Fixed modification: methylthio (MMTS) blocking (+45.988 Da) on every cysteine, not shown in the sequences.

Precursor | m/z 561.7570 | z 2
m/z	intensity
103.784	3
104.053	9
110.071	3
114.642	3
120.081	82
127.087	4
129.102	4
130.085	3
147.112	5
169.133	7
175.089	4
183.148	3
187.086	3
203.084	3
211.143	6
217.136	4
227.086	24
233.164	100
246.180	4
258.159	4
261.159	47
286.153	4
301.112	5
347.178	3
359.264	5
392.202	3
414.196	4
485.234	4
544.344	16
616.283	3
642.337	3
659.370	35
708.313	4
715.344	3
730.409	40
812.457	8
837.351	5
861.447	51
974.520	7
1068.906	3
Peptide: VWELGGCANK
Assignment confidence: good, 90%
Modified residues: only the fixed ones | Calculated mass: 1121.4998 Da | Mass error: -0.3 ppm | Backbone bonds with an ion: 4 of 9 | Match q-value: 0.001 | Source protein: Signal recognition particle receptor subunit alpha (SRPRA, P08240) | Protein positions: 247-256 | Organism: Homo sapiens | Order not shown by the fragments: V1-W2, L4-A8
Peak annotations:
mz,ion
129.10,y1-18
130.09,y1-17
147.11,y1
258.16,a2
261.16,y2
286.15,b2
708.31,y7
837.35,y8

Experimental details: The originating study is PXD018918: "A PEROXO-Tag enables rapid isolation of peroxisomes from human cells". The sample analysed here came from Homo sapiens. Recorded for this sample: strain: HEK293T; material: whole-cell lysate; extract: none (whole-cell digest); pool: Control-PEROXO and HA-PEROXO cells combined, high pH fractionated. The digestion used trypsin. Acquisition instrument: Q Exactive HF-X.